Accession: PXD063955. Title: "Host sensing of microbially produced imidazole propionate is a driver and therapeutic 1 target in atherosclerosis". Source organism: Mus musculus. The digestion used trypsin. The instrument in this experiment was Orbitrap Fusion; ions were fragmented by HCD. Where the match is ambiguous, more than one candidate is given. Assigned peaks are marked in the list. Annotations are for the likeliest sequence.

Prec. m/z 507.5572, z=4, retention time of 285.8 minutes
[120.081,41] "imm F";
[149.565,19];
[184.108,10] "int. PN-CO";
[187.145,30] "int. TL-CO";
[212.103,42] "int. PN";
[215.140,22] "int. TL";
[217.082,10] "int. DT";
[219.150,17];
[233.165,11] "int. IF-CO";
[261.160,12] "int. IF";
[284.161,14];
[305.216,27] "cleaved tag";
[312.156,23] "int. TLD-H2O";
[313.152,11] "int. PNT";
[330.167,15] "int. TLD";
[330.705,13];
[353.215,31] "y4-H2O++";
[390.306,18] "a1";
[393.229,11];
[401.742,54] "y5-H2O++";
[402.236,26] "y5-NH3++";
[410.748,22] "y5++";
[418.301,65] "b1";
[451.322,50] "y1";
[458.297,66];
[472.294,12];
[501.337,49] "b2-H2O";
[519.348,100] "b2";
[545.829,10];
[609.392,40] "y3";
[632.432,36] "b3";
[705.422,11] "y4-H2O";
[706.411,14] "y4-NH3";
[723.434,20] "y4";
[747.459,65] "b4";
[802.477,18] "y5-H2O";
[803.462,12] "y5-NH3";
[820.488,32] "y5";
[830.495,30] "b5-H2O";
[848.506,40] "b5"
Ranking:
#1 (tmtpro)-LTLDTIFVPNTGK(tmtpro) (0.99)
Modifications: a TMTpro tag on the N-terminus and a TMTpro tag on K13; Chemical formula: C81[13C]14H157N17[15N]4O26; Calculated monoisotopic mass: 2026.1960 Da; Error: +1.8 ppm; Backbone bonds with an ion: 9 of 12; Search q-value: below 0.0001; Protein match: Non-selective voltage-gated ion channel VDAC3 (Vdac3, Q60931); Protein positions: 97-109; Order not fixed by the main ion series: I6-V8, T11-G12